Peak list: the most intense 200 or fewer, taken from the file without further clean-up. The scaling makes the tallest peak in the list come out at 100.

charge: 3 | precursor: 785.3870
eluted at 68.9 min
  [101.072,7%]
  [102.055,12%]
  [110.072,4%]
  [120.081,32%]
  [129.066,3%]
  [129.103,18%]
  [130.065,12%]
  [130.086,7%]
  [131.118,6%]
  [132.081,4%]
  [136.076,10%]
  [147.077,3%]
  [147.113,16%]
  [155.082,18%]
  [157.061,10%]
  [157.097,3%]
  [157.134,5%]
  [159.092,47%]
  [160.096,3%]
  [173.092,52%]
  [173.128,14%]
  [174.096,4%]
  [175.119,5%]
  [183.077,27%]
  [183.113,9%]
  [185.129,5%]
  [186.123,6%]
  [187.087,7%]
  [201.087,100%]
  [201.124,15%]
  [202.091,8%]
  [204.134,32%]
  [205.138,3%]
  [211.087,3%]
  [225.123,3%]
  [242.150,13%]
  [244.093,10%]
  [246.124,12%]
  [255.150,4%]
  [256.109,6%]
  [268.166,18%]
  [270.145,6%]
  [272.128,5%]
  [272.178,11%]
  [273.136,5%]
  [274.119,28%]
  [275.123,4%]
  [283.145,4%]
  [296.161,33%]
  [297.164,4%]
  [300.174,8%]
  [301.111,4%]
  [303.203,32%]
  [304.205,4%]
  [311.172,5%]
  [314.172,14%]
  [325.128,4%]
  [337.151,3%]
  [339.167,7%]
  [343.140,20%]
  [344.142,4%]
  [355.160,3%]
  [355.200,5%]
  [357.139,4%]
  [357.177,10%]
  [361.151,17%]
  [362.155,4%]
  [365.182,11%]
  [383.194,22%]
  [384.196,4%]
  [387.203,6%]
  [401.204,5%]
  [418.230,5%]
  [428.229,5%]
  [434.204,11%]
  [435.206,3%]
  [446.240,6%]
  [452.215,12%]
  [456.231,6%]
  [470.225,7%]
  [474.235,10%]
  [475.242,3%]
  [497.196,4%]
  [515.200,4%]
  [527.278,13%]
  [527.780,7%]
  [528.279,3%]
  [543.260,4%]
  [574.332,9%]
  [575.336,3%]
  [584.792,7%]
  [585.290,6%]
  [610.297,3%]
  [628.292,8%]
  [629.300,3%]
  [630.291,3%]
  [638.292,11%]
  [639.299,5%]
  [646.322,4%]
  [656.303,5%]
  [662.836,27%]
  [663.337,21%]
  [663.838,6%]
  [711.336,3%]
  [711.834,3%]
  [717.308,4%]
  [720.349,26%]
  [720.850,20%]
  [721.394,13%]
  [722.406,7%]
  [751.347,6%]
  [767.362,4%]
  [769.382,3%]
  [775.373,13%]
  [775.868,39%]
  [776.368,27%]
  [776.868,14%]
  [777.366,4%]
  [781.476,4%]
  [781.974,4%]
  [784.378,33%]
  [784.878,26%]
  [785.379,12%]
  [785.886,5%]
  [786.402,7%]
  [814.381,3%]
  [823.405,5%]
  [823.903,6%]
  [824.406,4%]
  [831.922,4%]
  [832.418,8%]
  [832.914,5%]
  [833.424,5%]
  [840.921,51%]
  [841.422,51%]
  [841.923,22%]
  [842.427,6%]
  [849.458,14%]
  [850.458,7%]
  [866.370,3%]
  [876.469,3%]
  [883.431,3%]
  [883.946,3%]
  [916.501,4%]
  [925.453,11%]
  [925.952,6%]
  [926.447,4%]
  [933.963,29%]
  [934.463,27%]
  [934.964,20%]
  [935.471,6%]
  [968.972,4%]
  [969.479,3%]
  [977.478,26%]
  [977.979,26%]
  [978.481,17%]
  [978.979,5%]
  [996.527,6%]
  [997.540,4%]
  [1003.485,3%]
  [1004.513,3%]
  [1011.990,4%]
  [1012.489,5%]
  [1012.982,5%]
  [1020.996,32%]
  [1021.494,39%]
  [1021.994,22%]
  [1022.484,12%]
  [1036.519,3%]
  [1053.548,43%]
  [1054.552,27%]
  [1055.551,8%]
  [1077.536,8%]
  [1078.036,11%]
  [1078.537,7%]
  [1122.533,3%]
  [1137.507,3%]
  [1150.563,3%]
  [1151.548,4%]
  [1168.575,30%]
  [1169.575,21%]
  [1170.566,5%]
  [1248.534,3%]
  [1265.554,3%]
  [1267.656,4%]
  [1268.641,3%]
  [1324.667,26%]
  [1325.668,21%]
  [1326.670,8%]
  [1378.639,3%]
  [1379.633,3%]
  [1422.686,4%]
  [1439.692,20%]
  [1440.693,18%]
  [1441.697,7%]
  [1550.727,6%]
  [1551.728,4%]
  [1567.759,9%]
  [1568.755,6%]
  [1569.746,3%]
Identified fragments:
m/z 101.072: Imm-Q
m/z 102.055: a1
m/z 120.081: Imm-F
m/z 129.103: y1-H2O
m/z 130.086: y1-NH3
m/z 147.113: y1
m/z 157.097: GV internal
m/z 157.134: AL-CO internal
m/z 159.092: Imm-W
m/z 160.096: Imm-W 13C
m/z 173.092: a2
m/z 173.128: LS-CO internal
m/z 174.096: a2 13C
m/z 183.077: b2-H2O
m/z 183.113: LS-H2O internal
m/z 185.129: AL internal
m/z 186.123: y2-H2O
m/z 201.087: b2
m/z 201.124: LS internal
m/z 202.091: b2 13C
m/z 204.134: y2
m/z 205.138: y2 13C
m/z 242.150: LQ internal
m/z 244.093: QD internal
m/z 246.124: SW-CO internal
m/z 256.109: SW-H2O internal
m/z 272.178: WL-CO internal
m/z 274.119: SW internal
m/z 275.123: SW internal 13C
m/z 296.161: b3-H2O
m/z 297.164: b3-H2O 13C
m/z 300.174: WL internal
m/z 303.203: y3
m/z 304.205: y3 13C
m/z 314.172: b3
m/z 343.140: SSW-H2O internal
m/z 344.142: SSW-H2O internal 13C
m/z 357.177: LQD internal
m/z 361.151: SSW internal
m/z 362.155: SSW internal 13C
m/z 383.194: b4-H2O
m/z 384.196: b4-H2O 13C
m/z 387.203: SWL internal
m/z 401.204: b4
m/z 418.230: y4
m/z 428.229: WLQ internal
m/z 470.225: b5-H2O
m/z 474.235: LSSW internal
m/z 475.242: LSSW internal 13C
m/z 527.278: y9^2
m/z 527.780: y9^2 13C
m/z 528.279: y9^2 13C2
m/z 543.260: WLQD internal
m/z 574.332: y5
m/z 575.336: y5 13C
m/z 584.792: y10^2
m/z 585.290: y10^2 13C
m/z 656.303: b6-H2O
m/z 662.836: y12^2
m/z 663.337: y12^2 13C
m/z 663.838: y12^2 13C2
m/z 720.349: y13^2
m/z 720.850: y13^2 13C
m/z 721.394: y6
m/z 769.382: b7-H2O
m/z 775.373: y14-H2O^2
m/z 775.868: y14-NH3^2
m/z 776.368: y14-NH3^2 13C
m/z 776.868: y14-NH3^2 13C2
m/z 777.366: y14-NH3^2 13C3
m/z 831.922: y15-H2O^2
m/z 840.921: y15^2
m/z 841.422: y15^2 13C
m/z 841.923: y15^2 13C2
m/z 842.427: y15^2 13C3
m/z 849.458: y7
m/z 850.458: y7 13C
m/z 925.453: y16-NH3^2
m/z 925.952: y16-NH3^2 13C
m/z 926.447: y16-NH3^2 13C2
m/z 933.963: y16^2
m/z 934.463: y16^2 13C
m/z 934.964: y16^2 13C2
m/z 935.471: y16^2 13C3
m/z 968.972: b17^2
m/z 969.479: b17^2 13C
m/z 977.478: y17^2
m/z 977.979: y17^2 13C
m/z 978.481: y17^2 13C2
m/z 978.979: y17^2 13C3
m/z 996.527: y8
m/z 1011.990: y18-H2O^2
m/z 1012.489: y18-H2O^2 13C
m/z 1012.982: y18-H2O^2 13C2
m/z 1020.996: y18^2
m/z 1021.494: y18^2 13C
m/z 1021.994: y18^2 13C2
m/z 1036.519: y9-NH3
m/z 1053.548: y9
m/z 1054.552: y9 13C
m/z 1055.551: y9 13C2
m/z 1077.536: y19^2
m/z 1078.036: y19^2 13C
m/z 1078.537: y19^2 13C2
m/z 1150.563: y10-H2O
m/z 1151.548: y10-NH3
m/z 1168.575: y10
m/z 1169.575: y10 13C
m/z 1324.667: y12
m/z 1325.668: y12 13C
m/z 1326.670: y12 13C2
m/z 1439.692: y13
m/z 1440.693: y13 13C
m/z 1441.697: y13 13C2
m/z 1550.727: y14-NH3
m/z 1551.728: y14-NH3 13C
m/z 1567.759: y14
m/z 1568.755: y14 13C
m/z 1569.746: y14 13C2
Potential peptides: {"EALSSWLQDGVDGFQFRDVGK": 0.99}
Mods: none | Elemental formula: C105H156N28O34 | Error: +2.2 ppm | Bonds covered: 18 of 20 | Protein match: Amino acid transporter heavy chain SLC3A2 (Slc3a2, P10852) | Measured neutral mass: 2353.139 Da

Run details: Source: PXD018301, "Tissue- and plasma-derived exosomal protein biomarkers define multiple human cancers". The study's record names Homo sapiens and Mus musculus. Sample details: strain: AsPC-1 (pancreatic cancer cell line); material: exosomes from cell culture supernatant; extract: sequential ultracentrifugation, tryptic digest. Digestion enzyme: trypsin. Fragmentation by HCD.